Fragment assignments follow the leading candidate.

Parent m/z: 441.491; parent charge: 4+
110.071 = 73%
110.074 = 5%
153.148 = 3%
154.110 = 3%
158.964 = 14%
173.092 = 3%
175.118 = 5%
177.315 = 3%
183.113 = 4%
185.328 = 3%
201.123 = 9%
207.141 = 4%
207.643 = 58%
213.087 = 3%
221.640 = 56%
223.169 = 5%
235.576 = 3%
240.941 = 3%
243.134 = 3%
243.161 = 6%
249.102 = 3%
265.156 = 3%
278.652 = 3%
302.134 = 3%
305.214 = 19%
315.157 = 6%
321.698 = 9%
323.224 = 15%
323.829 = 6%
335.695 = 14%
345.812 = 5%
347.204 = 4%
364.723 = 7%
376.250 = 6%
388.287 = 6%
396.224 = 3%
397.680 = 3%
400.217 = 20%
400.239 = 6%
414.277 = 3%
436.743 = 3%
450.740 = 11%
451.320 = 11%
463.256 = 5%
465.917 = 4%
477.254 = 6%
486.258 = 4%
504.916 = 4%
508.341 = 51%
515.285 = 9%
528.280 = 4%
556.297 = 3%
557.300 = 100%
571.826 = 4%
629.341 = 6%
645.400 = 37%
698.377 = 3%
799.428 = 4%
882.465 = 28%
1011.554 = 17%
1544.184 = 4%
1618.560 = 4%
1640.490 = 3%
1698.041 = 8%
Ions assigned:
451.320,y1
508.341,y2
645.400,y3
221.640,b1^2
557.300,b2
335.695,b3^2
799.428,b4
400.217,b4^2
450.740,b5^2
486.258,b6^2
882.465,b5-H2O
477.254,b6-H2O^2
414.277,a1
173.092,int TA
243.134,int LE
302.134,int ETA
110.071,imm(H)
305.214,intact tag
Potential peptides:
1. [TMTpro]-HDLETAM[Oxidation]HGK[TMTpro] | 99%
Modifications: a TMTpro tag on the N-terminus, oxidation on M7 and a TMTpro tag on K10
Molecular formula: C63[13C]14H125N17[15N]4O23S
Calculated mass: 1761.9329 Da

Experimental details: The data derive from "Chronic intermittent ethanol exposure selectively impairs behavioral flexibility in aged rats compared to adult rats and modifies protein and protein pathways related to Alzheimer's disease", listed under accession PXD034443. The sample material stems from Rattus norvegicus. Conditions of this sample: material: hippocampus; time: young adult (8 weeks old at start); tmt mix: ethanol gavage and water gavage rats; fraction: 23. enzyme=trypsin. Run on Q Exactive HF.